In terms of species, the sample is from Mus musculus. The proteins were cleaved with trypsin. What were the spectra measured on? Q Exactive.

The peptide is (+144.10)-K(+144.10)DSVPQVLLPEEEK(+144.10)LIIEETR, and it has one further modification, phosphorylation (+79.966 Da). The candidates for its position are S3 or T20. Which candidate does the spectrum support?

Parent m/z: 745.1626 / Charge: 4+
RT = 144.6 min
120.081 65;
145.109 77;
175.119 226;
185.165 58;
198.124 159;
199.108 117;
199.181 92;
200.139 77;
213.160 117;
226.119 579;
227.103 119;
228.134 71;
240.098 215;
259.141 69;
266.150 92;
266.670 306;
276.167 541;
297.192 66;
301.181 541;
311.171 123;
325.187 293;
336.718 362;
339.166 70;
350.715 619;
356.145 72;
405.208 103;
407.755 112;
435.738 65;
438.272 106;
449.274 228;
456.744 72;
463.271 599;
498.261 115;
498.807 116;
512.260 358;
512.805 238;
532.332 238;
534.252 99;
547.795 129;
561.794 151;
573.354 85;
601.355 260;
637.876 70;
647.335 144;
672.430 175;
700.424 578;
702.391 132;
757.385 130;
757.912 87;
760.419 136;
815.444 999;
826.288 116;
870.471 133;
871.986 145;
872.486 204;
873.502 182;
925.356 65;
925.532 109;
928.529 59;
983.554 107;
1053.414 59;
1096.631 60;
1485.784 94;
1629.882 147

The residue carrying it is S3: (+144.10)-K(+144.10)DS(+79.97)VPQVLLPEEEK(+144.10)LIIEETR. The site that agrees with y2 at 276.167, b6(2+) at 512.260 and y12(2+) at 815.444 is S3 and not T20.

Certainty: 99%
Explained peaks:
y12(2+): 815.444
b4-H3PO4(2+): 350.715
b6-H3PO4(2+): 463.271
int(PQ): 226.119
b4-H3PO4: 700.424
y2: 276.167
b3-H3PO4(2+): 301.181
b6(2+): 512.260
b2(2+): 266.670
int(VPQ): 325.187
b3-H3PO4: 601.355
b2: 532.332
b7-H3PO4(2+): 512.805
y1: 175.119
y13(2+) iso1: 872.486
y7: 873.502
int(PQ-CO): 198.124
b7(2+): 561.794
y12: 1629.882
y13(2+): 871.986
y5: 647.335
y6: 760.419
int(PEEEK(+144.10)L): 870.471
y10(2+): 702.391
int(PEEEK(+144.10)): 757.385
int(PE): 227.103
int(PE-CO): 199.108
int(VL): 213.160
b6-H3PO4: 925.532
int(PQVL): 438.272
y3: 405.208
y4: 534.252
y11-H2O(2+): 757.912
y8(2+): 573.354
whole tag: 145.109
int(QV-CO): 200.139
int(PEE): 356.145
int(QV): 228.134
y9(2+): 637.876
y2-NH3: 259.141
y14(2+): 928.529
int(VL-CO): 185.165